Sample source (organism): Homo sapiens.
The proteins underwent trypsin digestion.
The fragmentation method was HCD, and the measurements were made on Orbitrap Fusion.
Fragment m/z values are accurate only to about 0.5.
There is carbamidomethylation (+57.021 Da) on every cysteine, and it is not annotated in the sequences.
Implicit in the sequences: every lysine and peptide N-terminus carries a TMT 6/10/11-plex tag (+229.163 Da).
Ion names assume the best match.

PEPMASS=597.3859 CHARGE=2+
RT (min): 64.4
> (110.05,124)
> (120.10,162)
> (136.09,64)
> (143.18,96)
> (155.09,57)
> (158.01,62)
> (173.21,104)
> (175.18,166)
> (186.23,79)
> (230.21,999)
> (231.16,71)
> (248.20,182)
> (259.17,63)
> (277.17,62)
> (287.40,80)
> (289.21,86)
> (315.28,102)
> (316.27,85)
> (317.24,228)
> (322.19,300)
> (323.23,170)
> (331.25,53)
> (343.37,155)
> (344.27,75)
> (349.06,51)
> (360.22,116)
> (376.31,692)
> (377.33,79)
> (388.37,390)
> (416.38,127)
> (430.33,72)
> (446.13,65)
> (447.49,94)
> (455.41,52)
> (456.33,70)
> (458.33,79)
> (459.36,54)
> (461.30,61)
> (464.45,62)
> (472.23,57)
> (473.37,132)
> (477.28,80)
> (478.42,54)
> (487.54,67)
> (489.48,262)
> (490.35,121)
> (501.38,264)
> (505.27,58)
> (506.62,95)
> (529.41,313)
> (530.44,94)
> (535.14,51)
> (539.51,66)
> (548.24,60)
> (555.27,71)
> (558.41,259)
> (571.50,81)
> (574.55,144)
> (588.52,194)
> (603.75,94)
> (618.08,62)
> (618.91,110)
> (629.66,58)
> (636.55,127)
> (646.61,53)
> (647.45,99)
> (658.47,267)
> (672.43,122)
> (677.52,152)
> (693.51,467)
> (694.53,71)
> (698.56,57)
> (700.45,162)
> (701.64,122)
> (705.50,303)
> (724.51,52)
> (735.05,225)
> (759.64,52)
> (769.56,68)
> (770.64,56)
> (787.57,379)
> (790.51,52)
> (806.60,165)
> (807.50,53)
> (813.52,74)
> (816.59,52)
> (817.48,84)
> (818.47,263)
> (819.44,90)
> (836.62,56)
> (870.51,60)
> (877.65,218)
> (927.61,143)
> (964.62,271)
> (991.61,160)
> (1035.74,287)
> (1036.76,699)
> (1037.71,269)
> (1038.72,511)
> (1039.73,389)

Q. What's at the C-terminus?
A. That is lysine (K).

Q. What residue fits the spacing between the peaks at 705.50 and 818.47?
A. The gap comes to 112.97. The residue that fits is leucine or isoleucine (L/I), residue mass 113.08.

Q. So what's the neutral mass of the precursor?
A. Neutral mass: 1192.757 Da; formula: (m/z − 1.00728) × 2.

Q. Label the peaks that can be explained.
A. y1 +K at 376.31 | y2 +I at 489.48 | y3 +F at 636.55 | y4 +G at 693.51 | y5 +L at 806.60 | y6 +A at 877.65 | b1 +S at 317.24 | b2 +A at 388.37 | b3 +L at 501.38 | b4 +G at 558.41 | b5 +F at 705.50 | b6 +I at 818.47 | a1 at 289.21 | a2 at 360.22 | a3 at 473.37 | a5 at 677.52 | a6 at 790.51 | p-H2O^2 at 588.52 | imm F at 120.10 | y1 M+1 at 377.33 | y4 M+1 at 694.53 | y5 M+1 at 807.50 | b6 M+1 at 819.44

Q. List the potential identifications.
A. {"SALGFIK": "99%"}

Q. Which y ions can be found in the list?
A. y1, y2, y3, y4, y5 and y6.

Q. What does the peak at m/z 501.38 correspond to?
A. Peak at m/z 501.38, assigned b3: the first 3 residues (SAL), charge 1+.

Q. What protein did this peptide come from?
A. RRP12-like protein (RRP12, Q5JTH9), residues 961 to 967.

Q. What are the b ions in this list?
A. b1, b2, b3, b4, b5 and b6.